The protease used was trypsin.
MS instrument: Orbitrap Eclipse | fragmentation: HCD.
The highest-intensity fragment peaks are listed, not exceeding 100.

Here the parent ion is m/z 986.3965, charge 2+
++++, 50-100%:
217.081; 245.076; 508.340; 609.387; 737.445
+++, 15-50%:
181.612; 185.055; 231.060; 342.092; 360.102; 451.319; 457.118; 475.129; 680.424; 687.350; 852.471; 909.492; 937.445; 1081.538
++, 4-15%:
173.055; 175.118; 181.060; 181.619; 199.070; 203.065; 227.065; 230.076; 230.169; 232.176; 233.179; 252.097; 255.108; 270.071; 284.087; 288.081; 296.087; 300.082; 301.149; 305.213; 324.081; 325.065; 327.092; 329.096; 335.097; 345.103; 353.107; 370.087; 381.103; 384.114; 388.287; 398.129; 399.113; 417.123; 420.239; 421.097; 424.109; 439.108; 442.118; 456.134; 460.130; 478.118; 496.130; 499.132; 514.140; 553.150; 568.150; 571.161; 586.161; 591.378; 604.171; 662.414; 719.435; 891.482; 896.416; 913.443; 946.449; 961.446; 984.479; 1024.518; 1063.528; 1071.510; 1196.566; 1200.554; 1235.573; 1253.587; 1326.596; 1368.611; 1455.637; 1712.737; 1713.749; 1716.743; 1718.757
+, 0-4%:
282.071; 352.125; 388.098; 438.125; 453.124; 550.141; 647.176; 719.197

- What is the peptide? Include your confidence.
  #1 DEDDEDGDGDGDGATGK[+304.2071] - high

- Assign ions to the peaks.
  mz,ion
173.055,int. DG
203.065,int. DD-CO
217.081,a2
227.065,b2-H2O
230.076,int. GDG
231.060,int. DD
245.076,b2
288.081,int. DGD
305.213,intact tag
342.092,b3-H2O
345.103,int. DGDG
360.102,b3
417.123,int. DEDG
451.319,y1
457.118,b4-H2O
475.129,b4
508.340,y2
586.161,b5-H2O
591.378,y3-H2O
604.171,b5
609.387,y3
662.414,y4-H2O
680.424,y4
719.197,b6
719.435,y5-H2O
737.445,y5
852.471,y6
891.482,y7-H2O
909.492,y7
1024.518,y8
1063.528,y9-H2O
1081.538,y9
1196.566,y10
1235.573,y11-H2O
1253.587,y11
1368.611,y12

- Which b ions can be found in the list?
  b2, b3, b4, b5 and b6.

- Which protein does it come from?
  Methionine aminopeptidase 2 (METAP2, P50579), residues 82 to 98.

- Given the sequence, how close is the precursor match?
  m/z (calc) = 986.3966; error = -0.1 ppm.

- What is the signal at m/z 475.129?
  m/z 475.129, ion b4, the first 4 residues (DEDD), charge 1+.